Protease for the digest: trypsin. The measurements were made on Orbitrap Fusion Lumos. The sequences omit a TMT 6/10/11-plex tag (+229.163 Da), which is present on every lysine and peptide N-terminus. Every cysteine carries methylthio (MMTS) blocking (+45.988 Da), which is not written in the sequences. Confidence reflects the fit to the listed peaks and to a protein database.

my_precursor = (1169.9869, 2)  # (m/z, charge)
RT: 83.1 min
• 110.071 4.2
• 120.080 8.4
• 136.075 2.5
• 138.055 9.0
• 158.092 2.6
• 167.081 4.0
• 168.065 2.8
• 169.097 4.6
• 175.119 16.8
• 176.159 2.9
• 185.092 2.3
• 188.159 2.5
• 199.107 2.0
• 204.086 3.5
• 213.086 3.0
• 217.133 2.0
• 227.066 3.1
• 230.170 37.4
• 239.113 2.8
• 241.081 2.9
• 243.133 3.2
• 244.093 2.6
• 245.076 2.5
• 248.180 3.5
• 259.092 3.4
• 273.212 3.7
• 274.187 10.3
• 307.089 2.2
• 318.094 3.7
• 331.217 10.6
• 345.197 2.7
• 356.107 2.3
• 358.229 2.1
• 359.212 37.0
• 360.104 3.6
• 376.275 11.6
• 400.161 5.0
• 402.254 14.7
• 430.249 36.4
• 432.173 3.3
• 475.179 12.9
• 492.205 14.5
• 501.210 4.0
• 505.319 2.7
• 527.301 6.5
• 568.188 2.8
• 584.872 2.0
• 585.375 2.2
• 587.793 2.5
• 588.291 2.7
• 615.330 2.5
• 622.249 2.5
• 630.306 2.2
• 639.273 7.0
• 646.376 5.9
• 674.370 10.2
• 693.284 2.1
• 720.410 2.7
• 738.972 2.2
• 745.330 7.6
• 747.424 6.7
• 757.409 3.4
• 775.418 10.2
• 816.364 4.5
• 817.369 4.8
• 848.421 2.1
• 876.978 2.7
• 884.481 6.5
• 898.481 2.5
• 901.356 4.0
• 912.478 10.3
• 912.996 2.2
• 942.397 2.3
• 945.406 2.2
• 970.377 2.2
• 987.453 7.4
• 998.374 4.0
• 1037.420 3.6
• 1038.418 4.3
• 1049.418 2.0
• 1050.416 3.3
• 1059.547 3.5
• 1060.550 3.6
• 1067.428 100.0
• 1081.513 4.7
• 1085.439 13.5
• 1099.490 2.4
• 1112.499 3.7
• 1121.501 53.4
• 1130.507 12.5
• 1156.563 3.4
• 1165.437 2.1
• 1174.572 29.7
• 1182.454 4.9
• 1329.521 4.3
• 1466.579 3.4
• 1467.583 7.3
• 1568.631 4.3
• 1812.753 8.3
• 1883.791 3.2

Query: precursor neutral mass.
2337.959 Da [(m/z − 1.00728) × 2].

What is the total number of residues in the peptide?
It has 17 residues.

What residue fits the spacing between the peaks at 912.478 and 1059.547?
The two peaks differ by 147.069; this matches phenylalanine (F), residue mass 147.068.

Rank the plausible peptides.
- EAPFTHFDPS[Phospho]CLFPACR: 99%

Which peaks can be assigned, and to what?
110.071: H immonium, 120.080: F immonium, 158.092: y1-NH3, 169.097: internal AP, 175.119: y1, 185.092: internal DP-CO, 213.086: internal DP, 230.170: whole tag, 239.113: internal TH, 307.089: y2-NH3, 318.094: internal PAC, 331.217: a1, 359.212: b1, 400.161: internal HFD, 402.254: a2, 430.249: b2, 475.179: y4-NH3, 492.205: y4, 501.210: internal THFD, 527.301: b3, 587.793: b8^2, 588.291: b8^2 M+1, 622.249: y5-NH3, 630.306: internal PFTHF, 639.273: y5, 646.376: a4, 674.370: b4, 745.330: b11-H3PO4^2, 747.424: a5, 757.409: b5-H2O, 775.418: b5, 884.481: a6, 901.356: y7, 912.478: b6, 970.377: y8-H3PO4, 1059.547: b7, 1060.550: b7 M+1, 1067.428: y9-H3PO4, 1156.563: b8-H2O, 1174.572: b8, 1182.454: y10-H3PO4, 1329.521: y11-H3PO4, 1466.579: y12-H3PO4